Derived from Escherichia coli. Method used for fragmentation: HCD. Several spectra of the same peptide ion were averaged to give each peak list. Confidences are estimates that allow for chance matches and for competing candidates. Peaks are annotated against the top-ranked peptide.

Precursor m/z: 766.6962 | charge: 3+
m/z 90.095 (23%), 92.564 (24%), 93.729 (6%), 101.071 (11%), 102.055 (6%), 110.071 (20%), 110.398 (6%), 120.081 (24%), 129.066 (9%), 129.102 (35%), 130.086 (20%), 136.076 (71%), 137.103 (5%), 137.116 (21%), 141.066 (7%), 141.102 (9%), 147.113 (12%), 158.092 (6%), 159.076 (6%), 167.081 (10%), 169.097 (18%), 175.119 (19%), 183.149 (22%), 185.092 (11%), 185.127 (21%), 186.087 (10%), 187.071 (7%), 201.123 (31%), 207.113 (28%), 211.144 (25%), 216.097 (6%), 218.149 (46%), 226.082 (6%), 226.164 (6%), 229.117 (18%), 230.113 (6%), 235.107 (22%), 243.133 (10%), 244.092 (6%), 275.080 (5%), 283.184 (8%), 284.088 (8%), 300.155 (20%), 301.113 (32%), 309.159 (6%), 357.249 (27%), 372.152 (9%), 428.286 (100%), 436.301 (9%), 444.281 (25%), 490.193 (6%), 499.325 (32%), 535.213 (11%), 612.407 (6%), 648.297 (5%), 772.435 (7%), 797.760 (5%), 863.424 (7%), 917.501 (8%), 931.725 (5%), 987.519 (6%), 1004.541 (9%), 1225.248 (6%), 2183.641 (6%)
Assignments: 101.071 immonium Q; 129.102 y1-H2O; 130.086 y1-NH3; 136.076 immonium Y; 147.113 y1; 201.123 y2-NH3; 207.113 a2; 218.149 y2; 235.107 b2; 301.113 internal GQD; 372.152 internal AGQD; 428.286 y4; 499.325 y5; 535.213 b5; 612.407 y6; 648.297 b6; 772.435 y7; 987.519 y9
Possible identities:
1. YAGQDIVSN(deam)ASCTTNC(cam)LAPLAK [probable, 85%]
Mods: deamidation on N9 and carbamidomethylation on C16; Share of listed intensity explained: 47%; Source protein: Glyceraldehyde-3-phosphate dehydrogenase A (gapA, P0A9B2); Residues: 139-160; Protein's organism: Escherichia coli